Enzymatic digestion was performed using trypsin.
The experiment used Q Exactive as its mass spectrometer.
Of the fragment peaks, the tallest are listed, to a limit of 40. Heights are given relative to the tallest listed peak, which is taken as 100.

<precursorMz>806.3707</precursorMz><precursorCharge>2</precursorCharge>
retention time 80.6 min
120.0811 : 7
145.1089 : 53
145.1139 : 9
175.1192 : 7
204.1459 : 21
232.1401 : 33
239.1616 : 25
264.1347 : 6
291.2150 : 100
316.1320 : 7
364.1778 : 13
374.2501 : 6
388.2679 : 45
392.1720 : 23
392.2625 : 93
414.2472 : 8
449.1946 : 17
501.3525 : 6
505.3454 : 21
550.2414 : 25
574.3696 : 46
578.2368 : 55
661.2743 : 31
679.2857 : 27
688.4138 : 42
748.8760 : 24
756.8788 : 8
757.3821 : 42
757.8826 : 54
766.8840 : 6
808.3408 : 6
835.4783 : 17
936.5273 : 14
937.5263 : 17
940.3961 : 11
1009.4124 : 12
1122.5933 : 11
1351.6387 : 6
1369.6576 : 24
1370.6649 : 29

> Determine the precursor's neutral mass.
1610.727 Da, the result of (m/z minus 1.00728) times 2.

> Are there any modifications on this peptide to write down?
Affirmative: an iTRAQ 4-plex tag on the N-terminus, carbamidomethylation on C2, phosphorylation on S8 and an iTRAQ 4-plex tag on K11.

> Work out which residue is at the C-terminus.
The residue is lysine (K).

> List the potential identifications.
(itraq4)-SC(cam)GETFNS(ph)ITK(itraq4)
Estimated confidence: 99%
Other possibilities: nothing close

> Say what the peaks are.
120.0811 -> imm. F | 145.1089 -> cleaved tag | 204.1459 -> a(1) | 232.1401 -> b(1) | 291.2150 -> y(1) | 364.1778 -> a(2) | 374.2501 -> y(2)-H2O | 392.1720 -> b(2) | 392.2625 -> y(2) | 449.1946 -> b(3) | 505.3454 -> y(3) | 550.2414 -> a(4) | 574.3696 -> y(4)-H3PO4 | 578.2368 -> b(4) | 661.2743 -> b(5)-H2O | 679.2857 -> b(5) | 688.4138 -> y(5)-H3PO4 | 757.3821 -> prec-H3PO4^2 | 757.8826 -> prec-H3PO4^2+i | 808.3408 -> b(6)-H2O | 835.4783 -> y(6)-H3PO4 | 936.5273 -> y(7)-H3PO4 | 940.3961 -> b(7) | 1009.4124 -> b(8)-H3PO4 | 1122.5933 -> y(9)-H3PO4

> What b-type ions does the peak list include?
b1, b2, b3, b4, b5 and b7.

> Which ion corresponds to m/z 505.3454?
The ion y(3) accounts for m/z 505.3454: the last 3 residues (ITK), charge 1+.

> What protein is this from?
FYVE, RhoGEF and PH domain-containing protein 3 (Fgd3, O88842), residues 536 to 546.

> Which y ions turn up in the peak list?
y1, y2 and y3.